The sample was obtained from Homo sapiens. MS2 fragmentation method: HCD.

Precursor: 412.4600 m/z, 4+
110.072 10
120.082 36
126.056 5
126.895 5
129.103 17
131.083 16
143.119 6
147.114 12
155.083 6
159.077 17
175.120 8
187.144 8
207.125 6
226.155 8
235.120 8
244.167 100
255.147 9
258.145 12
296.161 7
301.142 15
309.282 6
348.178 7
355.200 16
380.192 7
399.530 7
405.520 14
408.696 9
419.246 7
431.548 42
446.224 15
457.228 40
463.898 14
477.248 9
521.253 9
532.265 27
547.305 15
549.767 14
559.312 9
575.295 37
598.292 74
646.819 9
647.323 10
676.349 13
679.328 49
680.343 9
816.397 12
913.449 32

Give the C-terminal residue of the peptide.
Arginine, i.e. R.

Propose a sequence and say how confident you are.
{"SAVPPPGGAPHFGHYR": "very likely"}

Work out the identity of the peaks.
110.072 → imm. H
120.082 → imm. F
131.083 → a2+
155.083 → int. PG
159.077 → b2+
175.120 → y1+
207.125 → int. PH-CO
235.120 → int. PH
258.145 → b3+
348.178 → y13++++
355.200 → b4+
380.192 → int. PPGGA
408.696 → y6++
431.548 → y12+++
457.228 → y7++
463.898 → y13+++
477.248 → int. PPPGGA
521.253 → y9++
532.265 → y4+
549.767 → y10++
598.292 → y11++
646.819 → y12++
647.323 → y12++ iso1
679.328 → y5+
816.397 → y6+
913.449 → y7+